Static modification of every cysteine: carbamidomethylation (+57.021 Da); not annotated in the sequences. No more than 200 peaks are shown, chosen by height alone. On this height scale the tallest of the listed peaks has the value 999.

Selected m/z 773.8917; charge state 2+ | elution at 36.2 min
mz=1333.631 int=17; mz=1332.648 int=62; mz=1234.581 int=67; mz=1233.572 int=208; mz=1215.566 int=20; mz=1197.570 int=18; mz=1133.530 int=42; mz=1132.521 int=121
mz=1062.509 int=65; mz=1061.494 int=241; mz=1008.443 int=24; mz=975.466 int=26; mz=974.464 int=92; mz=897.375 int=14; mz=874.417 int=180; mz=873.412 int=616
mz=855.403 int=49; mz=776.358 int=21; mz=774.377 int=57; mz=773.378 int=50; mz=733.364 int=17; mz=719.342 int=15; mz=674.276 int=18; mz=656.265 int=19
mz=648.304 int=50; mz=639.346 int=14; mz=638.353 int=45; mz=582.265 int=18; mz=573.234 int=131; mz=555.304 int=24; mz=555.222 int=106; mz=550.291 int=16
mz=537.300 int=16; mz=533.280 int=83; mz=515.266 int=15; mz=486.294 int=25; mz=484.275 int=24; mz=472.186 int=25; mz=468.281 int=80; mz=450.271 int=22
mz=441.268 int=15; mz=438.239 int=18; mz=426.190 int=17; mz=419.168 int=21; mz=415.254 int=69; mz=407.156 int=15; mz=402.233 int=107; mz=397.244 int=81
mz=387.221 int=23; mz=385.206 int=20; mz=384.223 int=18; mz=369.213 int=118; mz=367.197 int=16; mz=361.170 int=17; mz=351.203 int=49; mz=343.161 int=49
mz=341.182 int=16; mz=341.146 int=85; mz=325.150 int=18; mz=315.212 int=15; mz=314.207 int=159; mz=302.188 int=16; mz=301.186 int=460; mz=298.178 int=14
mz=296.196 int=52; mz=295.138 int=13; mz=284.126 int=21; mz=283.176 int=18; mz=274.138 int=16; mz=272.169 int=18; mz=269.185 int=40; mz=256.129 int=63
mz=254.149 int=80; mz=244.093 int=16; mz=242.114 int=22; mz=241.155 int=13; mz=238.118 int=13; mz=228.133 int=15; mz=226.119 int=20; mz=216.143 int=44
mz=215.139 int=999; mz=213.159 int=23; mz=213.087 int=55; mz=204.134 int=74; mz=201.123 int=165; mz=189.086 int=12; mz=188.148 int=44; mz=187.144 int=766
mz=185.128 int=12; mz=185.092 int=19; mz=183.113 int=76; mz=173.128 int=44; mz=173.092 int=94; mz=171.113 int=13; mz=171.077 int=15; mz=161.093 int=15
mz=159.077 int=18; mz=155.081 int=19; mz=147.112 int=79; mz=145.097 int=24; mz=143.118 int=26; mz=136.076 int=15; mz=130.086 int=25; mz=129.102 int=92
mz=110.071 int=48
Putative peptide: TLVTASTPGADMTPGK
How sure: confident
Molecular formula: C65H111N17O24S
Theoretical neutral mass: 1545.7709 Da
Precursor error: -1.3 ppm
Cleavages seen: 14 of 15
From protein: Flagellar basal-body rod protein FlgF (flgF, P75938)
Residues the ladder does not order: T1-L2
Peaks accounted for:
147.112 y_1
204.134 y_2
301.186 y_3
402.233 y_4
533.280 y_5
648.304 y_6
719.342 y_7
776.358 y_8
873.412 y_9
974.464 y_10
1061.494 y_11
1132.521 y_12
1233.572 y_13
1332.648 y_14
215.139 b_2
314.207 b_3
415.254 b_4
486.294 b_5
129.102 y_1-H2O
130.086 y_1-NH3
283.176 y_3-H2O
384.223 y_4-H2O
385.206 y_4-NH3
515.266 y_5-H2O
855.403 y_9-H2O
1215.566 y_13-H2O
296.196 b_3-H2O
397.244 b_4-H2O
468.281 b_5-H2O
555.304 b_6-H2O
187.144 a_2
145.097 internal-TA-CO
155.081 internal-PG
159.077 internal-AS
161.093 internal-ST-CO
171.077 internal-ST-H2O
173.092 internal-TA
173.128 internal-VT-CO
183.113 internal-VT-H2O
189.086 internal-ST
201.123 internal-VT
213.159 internal-LV
226.119 internal-PGA
238.118 internal-TPG-H2O
244.093 internal-GAD
256.129 internal-TPG
341.146 internal-PGAD
343.161 internal-STPG
361.170 internal-TAST
472.186 internal-PGADM
573.234 internal-PGADMT
188.148 a_2 13C
216.143 b_2 13C
302.188 y_3 13C
315.212 b_3 13C
874.417 y_9 13C
975.466 y_10 13C
1133.530 y_12 13C
1234.581 y_13 13C

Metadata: Organism(s): Escherichia coli. Conditions of this sample: run type: fraction series; material: cells; pool: peptides of all growth temperatures (37°C and 42°C); extract: high pH reversed-phase peptide fraction. The peptides result from digestion with trypsin. Spectra were acquired on Q Exactive.